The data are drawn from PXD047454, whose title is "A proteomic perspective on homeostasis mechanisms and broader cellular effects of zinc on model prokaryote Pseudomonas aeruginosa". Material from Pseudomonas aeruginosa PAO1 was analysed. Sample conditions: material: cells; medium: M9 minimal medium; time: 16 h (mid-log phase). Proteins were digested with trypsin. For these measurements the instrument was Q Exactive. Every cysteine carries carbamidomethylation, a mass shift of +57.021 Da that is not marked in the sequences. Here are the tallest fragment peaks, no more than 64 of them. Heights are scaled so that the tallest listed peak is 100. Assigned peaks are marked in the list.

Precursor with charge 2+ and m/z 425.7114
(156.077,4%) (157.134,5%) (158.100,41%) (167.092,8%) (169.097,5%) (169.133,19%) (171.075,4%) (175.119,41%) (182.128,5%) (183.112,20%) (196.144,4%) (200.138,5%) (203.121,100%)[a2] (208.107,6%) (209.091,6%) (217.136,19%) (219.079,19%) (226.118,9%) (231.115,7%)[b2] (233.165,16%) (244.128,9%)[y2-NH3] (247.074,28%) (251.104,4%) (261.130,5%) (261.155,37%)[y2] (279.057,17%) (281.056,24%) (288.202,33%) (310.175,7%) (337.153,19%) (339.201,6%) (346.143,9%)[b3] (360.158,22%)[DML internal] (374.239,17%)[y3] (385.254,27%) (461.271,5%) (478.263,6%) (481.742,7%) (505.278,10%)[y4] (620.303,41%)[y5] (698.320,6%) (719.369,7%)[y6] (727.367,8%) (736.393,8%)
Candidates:
#1 MVDMLNK, probability 0.99
Modifications: none
Formula: C35H63N9O11S2
Calculated monoisotopic mass: 849.4088 Da
Mass error: -0.7 ppm
Matched intensity: 37%
Order not shown by the fragments: N6-K7